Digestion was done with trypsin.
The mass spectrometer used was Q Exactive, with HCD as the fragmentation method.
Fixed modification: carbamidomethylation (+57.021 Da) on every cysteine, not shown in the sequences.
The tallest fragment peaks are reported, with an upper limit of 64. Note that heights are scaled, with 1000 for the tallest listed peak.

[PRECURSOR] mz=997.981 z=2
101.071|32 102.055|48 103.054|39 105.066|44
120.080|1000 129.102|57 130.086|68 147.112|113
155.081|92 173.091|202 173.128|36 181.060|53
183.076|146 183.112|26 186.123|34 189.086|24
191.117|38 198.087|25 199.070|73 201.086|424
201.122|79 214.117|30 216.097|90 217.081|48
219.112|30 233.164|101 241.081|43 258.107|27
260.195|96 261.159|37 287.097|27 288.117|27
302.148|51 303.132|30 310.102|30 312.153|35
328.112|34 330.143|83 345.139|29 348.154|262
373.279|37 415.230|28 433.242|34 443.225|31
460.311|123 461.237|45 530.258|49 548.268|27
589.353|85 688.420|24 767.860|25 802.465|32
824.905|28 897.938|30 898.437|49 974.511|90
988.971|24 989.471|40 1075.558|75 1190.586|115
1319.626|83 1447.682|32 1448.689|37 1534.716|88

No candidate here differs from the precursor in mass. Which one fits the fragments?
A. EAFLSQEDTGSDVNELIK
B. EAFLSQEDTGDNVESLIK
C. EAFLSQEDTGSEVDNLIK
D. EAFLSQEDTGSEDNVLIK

Answer: B, EAFLSQEDTGDNVESLIK. The b and y ions that match come to 15 for A, 19 for B, 15 for C and 15 for D.

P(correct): 99%
Peaks accounted for:
y1	147.112
y2	260.195
y3	373.279
y4	460.311
y5	589.353
y6	688.420
y7	802.465
y9	974.511
y10	1075.558
y11	1190.586
y12	1319.626
y13	1447.682
y14	1534.716
y14++	767.860
y16++	897.938
b2	201.086
b3	348.154
b4	461.237
b5	548.268
y1-H2O	129.102
y1-NH3	130.086
b2-H2O	183.076
b3-H2O	330.143
b4-H2O	443.225
b5-H2O	530.258
a1	102.055
a2	173.091
a4	433.242
precursor-H2O++	988.971
precursor-NH3++	989.471
int(LS-CO)	173.128
int(LS-H2O)	183.112
int(NV-CO)	186.123
int(DT-CO)	189.086
int(AF-CO)	191.117
int(SQ-H2O)	198.087
int(DT-H2O)	199.070
int(LS)	201.122
int(NV)	214.117
int(SQ)	216.097
int(DT)	217.081
int(AF)	219.112
int(FL-CO)	233.164
int(QE)	258.107
int(FL)	261.159
int(GDN)	287.097
int(SQE)	345.139
Q immonium	101.071
F immonium	120.080
y16++ isotope	898.437
y13 isotope	1448.689